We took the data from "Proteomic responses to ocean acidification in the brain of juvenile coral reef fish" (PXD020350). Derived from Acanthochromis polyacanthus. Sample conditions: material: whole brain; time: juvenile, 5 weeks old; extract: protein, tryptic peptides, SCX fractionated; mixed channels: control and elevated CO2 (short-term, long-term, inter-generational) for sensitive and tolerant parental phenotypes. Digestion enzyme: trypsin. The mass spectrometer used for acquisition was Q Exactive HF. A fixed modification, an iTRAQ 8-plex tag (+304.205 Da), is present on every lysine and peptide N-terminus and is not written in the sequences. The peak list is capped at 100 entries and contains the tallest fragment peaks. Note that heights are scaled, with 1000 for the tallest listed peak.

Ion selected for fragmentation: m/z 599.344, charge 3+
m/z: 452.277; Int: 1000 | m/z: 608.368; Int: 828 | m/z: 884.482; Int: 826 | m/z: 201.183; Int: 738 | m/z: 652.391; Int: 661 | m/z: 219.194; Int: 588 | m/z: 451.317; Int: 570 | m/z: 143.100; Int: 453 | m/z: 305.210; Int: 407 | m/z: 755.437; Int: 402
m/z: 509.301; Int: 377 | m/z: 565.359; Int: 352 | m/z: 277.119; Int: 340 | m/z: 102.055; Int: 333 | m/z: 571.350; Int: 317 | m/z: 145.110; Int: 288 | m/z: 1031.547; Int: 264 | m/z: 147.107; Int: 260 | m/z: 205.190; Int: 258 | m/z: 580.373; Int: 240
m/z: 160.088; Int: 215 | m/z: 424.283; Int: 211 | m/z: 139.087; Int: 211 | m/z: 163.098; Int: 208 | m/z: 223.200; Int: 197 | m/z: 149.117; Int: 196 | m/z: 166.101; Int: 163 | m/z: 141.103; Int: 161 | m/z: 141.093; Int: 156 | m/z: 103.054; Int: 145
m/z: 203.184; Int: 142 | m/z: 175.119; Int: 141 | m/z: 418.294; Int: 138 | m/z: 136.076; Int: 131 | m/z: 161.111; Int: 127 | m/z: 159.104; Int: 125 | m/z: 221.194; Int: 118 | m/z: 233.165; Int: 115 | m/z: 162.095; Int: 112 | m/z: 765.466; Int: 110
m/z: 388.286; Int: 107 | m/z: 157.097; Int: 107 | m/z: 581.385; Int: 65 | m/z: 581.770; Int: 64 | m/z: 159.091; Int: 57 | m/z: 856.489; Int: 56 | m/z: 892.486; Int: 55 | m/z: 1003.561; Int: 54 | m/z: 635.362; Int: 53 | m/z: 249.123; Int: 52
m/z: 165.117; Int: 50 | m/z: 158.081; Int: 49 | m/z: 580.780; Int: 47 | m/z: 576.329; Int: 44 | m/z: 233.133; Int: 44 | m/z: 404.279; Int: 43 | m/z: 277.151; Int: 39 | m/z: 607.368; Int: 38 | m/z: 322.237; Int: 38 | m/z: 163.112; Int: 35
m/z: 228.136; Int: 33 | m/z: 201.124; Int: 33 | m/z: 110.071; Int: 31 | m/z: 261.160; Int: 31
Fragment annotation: y1 +K (451.317) | y2 +N (565.359) | y3 +S (652.391) | b1 +F (452.277) | b2 +G (509.301) | b3 +V (608.368) | b4 +F (755.437) | b5 +E (884.482) | b6 +F (1031.547) | y3-17 (635.362) | a1 (424.283) | a3 (580.373) | a5 (856.489) | internal GV (157.097) | internal LS (201.124) | internal FL-28 (233.165) | internal FE-28 (249.123) | internal FL (261.160) | internal FE (277.119) | imm(E) (102.055) | whole tag (305.210)
Rank 1: FGVFEFLSNK, probability 99%
Mods: only the fixed ones
Elemental formula: C72[13C]14H130N18[15N]2O21
Explained intensity: 52%
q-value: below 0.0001